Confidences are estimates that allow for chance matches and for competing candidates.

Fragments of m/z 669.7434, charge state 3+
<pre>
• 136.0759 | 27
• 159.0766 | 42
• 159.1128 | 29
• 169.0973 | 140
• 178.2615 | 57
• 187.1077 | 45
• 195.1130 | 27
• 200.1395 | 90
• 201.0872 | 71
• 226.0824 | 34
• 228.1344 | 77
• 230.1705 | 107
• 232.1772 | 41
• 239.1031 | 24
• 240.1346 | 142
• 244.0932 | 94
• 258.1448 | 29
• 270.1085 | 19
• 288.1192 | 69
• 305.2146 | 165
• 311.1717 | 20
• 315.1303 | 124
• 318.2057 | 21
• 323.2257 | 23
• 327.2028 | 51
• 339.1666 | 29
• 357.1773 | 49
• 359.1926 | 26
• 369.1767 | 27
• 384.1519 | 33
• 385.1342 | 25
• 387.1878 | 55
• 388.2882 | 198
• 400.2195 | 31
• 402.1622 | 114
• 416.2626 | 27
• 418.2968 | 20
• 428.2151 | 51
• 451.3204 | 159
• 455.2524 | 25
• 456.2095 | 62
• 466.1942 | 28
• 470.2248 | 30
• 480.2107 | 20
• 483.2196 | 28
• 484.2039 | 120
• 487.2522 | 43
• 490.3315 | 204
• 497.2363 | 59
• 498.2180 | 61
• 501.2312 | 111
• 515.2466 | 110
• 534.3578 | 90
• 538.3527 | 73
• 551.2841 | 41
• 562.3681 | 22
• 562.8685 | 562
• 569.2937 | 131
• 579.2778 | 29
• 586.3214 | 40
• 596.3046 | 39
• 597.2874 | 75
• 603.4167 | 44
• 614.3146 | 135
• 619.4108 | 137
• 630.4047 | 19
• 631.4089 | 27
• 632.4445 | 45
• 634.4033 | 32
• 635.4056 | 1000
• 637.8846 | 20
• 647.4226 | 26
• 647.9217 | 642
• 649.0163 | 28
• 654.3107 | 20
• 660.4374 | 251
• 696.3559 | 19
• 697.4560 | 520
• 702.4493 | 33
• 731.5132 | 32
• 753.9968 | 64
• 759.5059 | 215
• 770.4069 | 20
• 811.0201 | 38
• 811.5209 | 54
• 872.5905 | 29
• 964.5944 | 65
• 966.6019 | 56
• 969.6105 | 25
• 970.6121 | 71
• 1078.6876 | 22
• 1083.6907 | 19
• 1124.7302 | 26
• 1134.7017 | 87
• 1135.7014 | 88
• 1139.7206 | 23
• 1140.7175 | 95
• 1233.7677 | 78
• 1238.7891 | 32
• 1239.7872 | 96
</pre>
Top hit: VSAENIVGIGK[TMTpro]PSK[TMTpro] (confidence 0.99)
Modifications: a TMTpro tag on K11 and a TMTpro tag on K14; Formula: C77[13C]14H157N19[15N]4O26; Monoisotopic mass: 2006.2021 Da; Error: +3.1 ppm; Backbone bonds with an ion: 12 of 13
Fragment annotation:
m/z 451.3204: y1
m/z 538.3527: y2
m/z 635.4056: y3
m/z 318.2057: y3++
m/z 534.3578: y4++
m/z 1124.7302: y5
m/z 562.8685: y5++
m/z 619.4108: y6++
m/z 647.9217: y7++
m/z 697.4560: y8++
m/z 753.9968: y9++
m/z 811.0201: y10++
m/z 187.1077: b2
m/z 258.1448: b3
m/z 387.1878: b4
m/z 501.2312: b5
m/z 614.3146: b6
m/z 770.4069: b8
m/z 169.0973: b2-H2O
m/z 240.1346: b3-H2O
m/z 369.1767: b4-H2O
m/z 483.2196: b5-H2O
m/z 484.2039: b5-NH3
m/z 596.3046: b6-H2O
m/z 597.2874: b6-NH3
m/z 696.3559: b7-NH3
m/z 159.1128: a2
m/z 359.1926: a4
m/z 586.3214: a6
m/z 159.0766: SA internal
m/z 200.1395: NI-CO internal
m/z 201.0872: AE internal
m/z 226.0824: EN-H2O internal
m/z 228.1344: NI internal
m/z 244.0932: EN internal
m/z 270.1085: SAE-H2O internal
m/z 288.1192: SAE internal
m/z 315.1303: AEN internal
m/z 327.2028: NIV internal
m/z 339.1666: ENI-H2O internal
m/z 357.1773: ENI internal
m/z 402.1622: SAEN internal
m/z 428.2151: AENI internal
m/z 490.3315: GK[TMTpro] internal
m/z 603.4167: IGK[TMTpro] internal
m/z 660.4374: GIGK[TMTpro] internal
m/z 305.2146: tag ion
m/z 811.5209: y10++ 13C

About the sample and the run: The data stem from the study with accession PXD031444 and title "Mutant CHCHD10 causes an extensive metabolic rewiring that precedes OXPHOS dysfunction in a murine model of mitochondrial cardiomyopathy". The sample was prepared from Mus musculus. The study asks how mutant CHCHD10 drives metabolic rewiring and the mitochondrial integrated stress response in the heart before bioenergetic failure. Heart tissue from CHCHD10 knock-in mutant mice and wild-type controls was profiled by proteomics. Sample conditions: material: heart. Enzyme used for proteolysis: trypsin. MS2 spectra: HCD, acquired on Orbitrap Fusion Lumos.